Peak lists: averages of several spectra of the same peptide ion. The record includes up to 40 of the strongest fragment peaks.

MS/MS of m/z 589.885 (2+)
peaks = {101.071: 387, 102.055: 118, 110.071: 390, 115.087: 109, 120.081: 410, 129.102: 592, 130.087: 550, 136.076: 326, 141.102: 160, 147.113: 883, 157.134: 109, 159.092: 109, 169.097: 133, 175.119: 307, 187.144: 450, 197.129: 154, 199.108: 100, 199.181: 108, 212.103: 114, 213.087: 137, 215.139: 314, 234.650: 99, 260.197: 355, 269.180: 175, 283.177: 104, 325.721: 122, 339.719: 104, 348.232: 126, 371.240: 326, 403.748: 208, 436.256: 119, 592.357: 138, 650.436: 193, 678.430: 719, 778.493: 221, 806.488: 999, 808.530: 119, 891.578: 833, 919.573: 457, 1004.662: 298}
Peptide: TIRPPLQLIK - 99%
Modified residues: none
Formula: C55H99N15O13
Share of listed intensity explained: 69%
Protein match: Phosphate acetyltransferase (pta, P0A9M8)
Species: Escherichia coli
Order not shown by the fragments: T1-I2
Annotated peaks:
imm(Q): 101.07
y1-H2O: 129.10
y1-NH3: 130.09
y1: 147.11
a2: 187.14
b2-H2O: 197.13
b2: 215.14
y2: 260.20
b5++: 283.18
b6++: 339.72
b3: 371.24
b7++: 403.75
int(PPLQ): 436.26
a6: 650.44
b6: 678.43
a7: 778.49
b7: 806.49
y7: 808.53
a8: 891.58
b8: 919.57

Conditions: Sampled organism(s): Escherichia coli. Precursors were fragmented using HCD.